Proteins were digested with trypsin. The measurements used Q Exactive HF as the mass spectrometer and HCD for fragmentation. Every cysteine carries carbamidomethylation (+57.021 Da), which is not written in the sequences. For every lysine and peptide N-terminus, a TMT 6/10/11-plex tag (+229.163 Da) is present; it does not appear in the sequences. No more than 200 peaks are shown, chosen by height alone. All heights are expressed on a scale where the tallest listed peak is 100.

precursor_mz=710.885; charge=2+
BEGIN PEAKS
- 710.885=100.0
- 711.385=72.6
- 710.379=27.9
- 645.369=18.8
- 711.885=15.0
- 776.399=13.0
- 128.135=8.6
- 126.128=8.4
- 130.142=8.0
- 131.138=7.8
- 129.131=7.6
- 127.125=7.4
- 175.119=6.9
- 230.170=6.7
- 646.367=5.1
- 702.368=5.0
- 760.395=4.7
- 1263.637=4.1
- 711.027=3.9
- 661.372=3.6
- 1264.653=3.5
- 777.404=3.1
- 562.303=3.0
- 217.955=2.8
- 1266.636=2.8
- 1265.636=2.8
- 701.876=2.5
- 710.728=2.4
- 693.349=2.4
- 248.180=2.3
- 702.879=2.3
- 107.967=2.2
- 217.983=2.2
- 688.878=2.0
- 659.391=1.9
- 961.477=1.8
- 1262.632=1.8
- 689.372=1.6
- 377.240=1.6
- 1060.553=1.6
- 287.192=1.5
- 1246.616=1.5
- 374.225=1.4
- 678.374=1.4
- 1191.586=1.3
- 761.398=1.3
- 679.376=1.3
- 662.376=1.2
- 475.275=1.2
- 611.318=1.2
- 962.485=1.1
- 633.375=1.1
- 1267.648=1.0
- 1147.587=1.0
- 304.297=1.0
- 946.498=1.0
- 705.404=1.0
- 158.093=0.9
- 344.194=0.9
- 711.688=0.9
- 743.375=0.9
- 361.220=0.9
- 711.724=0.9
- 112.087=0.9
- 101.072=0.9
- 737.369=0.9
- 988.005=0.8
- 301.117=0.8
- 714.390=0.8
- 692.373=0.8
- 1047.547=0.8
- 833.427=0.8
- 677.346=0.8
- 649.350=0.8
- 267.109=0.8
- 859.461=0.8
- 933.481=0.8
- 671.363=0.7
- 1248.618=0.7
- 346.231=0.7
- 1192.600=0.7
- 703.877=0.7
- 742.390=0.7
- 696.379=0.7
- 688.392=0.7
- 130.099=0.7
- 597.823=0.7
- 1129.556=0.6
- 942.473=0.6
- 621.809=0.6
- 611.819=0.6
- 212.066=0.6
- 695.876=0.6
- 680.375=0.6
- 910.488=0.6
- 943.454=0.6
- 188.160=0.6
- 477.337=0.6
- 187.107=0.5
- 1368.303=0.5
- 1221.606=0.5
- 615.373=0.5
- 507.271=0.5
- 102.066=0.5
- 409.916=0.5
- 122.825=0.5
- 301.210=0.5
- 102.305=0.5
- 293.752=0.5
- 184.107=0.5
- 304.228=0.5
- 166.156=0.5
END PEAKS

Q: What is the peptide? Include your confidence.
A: GSTSVN[Deamidated]GQVSVR
Estimated confidence: 99%

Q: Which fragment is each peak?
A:
| m/z | ion |
|---|---|
| 101.07 | Imm-Q |
| 112.09 | Imm-R-NH3 |
| 126.13 | reporter ion |
| 127.13 | reporter ion |
| 128.14 | reporter ion |
| 129.13 | reporter ion |
| 130.14 | reporter ion |
| 131.14 | reporter ion |
| 158.09 | y1-NH3 |
| 175.12 | y1 |
| 187.11 | internal-SV |
| 230.17 | whole tag |
| 287.19 | b1 |
| 301.12 | internal-N[Deamidated]GQ |
| 344.19 | y3-NH3 |
| 346.23 | a2 |
| 361.22 | y3 |
| 374.23 | b2 |
| 475.28 | b3 |
| 562.30 | b4 |
| 633.38 | a5 |
| 645.37 | y6 |
| 646.37 | y6 M+1 |
| 661.37 | b5 |
| 662.38 | b5 M+1 |
| 701.88 | parent-H2O^2 |
| 702.37 | parent-NH3^2 |
| 710.89 | parent^2 |
| 711.39 | parent^2 M+1 |
| 711.89 | parent^2 M+2 |
| 742.39 | y7-H2O |
| 743.38 | y7-NH3 |
| 760.40 | y7 |
| 761.40 | y7 M+1 |
| 776.40 | b6 |
| 777.40 | b6 M+1 |
| 833.43 | b7 |
| 859.46 | y8 |
| 933.48 | a8 |
| 946.50 | y9 |
| 961.48 | b8 |
| 962.49 | b8 M+1 |
| 1047.55 | y10 |
| 1060.55 | b9 |
| 1129.56 | b10-H2O |
| 1147.59 | b10 |

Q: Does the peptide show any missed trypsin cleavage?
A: The peptide contains none.

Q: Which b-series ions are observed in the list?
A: b1, b2, b3, b4, b5, b6, b7, b8, b9 and b10.

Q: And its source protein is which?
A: Laminin subunit alpha-5 (Lama5, F1MAN8), residues 942 to 953.

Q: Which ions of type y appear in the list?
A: y1, y3, y6, y7, y8, y9 and y10.